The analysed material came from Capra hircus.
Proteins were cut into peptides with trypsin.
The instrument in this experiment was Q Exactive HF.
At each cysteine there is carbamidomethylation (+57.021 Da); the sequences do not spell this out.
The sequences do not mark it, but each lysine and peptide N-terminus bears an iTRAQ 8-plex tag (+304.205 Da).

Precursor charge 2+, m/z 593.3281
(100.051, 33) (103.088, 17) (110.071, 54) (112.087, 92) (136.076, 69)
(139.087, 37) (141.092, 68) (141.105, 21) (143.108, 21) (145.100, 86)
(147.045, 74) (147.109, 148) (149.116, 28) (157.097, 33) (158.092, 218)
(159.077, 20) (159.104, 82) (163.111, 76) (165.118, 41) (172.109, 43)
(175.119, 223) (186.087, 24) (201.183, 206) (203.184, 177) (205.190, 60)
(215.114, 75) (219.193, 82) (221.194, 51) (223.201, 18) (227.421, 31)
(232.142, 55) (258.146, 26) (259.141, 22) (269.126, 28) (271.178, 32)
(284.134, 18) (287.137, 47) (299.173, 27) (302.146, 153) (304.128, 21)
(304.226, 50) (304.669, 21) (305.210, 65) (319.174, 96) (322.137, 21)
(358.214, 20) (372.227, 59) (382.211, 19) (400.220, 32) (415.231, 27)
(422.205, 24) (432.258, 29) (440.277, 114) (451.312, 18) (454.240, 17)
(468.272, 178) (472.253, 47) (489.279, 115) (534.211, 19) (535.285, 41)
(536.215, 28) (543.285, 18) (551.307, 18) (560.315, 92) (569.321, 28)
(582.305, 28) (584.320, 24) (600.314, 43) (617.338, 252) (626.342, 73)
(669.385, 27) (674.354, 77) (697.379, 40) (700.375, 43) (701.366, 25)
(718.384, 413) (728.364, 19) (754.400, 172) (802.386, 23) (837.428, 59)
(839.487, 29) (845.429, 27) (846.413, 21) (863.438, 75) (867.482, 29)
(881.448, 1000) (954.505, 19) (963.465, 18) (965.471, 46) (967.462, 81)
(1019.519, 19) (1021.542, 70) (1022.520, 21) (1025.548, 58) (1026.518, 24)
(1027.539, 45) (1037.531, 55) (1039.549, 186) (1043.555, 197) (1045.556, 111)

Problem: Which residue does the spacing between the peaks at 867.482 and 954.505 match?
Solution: That is a gap of 87.023, so it matches serine (S) (residue mass 87.032).

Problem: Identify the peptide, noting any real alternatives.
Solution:
1. YTGAGLSGR (99%)

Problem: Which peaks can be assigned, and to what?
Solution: y8 718.384; y7 617.338; y1 175.119; y1-NH3 158.092; b1 468.272; b5 754.400; y3-NH3 302.146; y5 489.279; a1 440.277; y3 319.174; imm. R-NH3 112.087; y6 560.315; y2-NH3 215.114; b3 626.342; imm. Y 136.076; whole tag 305.210; y2 232.142; internal TGAG 287.137; y5-NH3 472.253; y8-H2O 700.375; y7-NH3 600.314; b4 697.379; b6 867.482; y4 432.258; b2 569.321; internal GAGL 299.173; y4-NH3 415.231; a4 669.385; internal GLS 258.146; y8-NH3 701.366; internal GAG 186.087; prec-H2O 2+ 584.320; b7 954.505; y6-NH3 543.285; b2-H2O 551.307

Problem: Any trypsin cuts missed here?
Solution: No, none.

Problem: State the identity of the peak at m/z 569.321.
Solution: The ion b2 accounts for m/z 569.321: the first 2 residues (YT), charge 1+.

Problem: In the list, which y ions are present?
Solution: y1, y2, y3, y4, y5, y6, y7 and y8.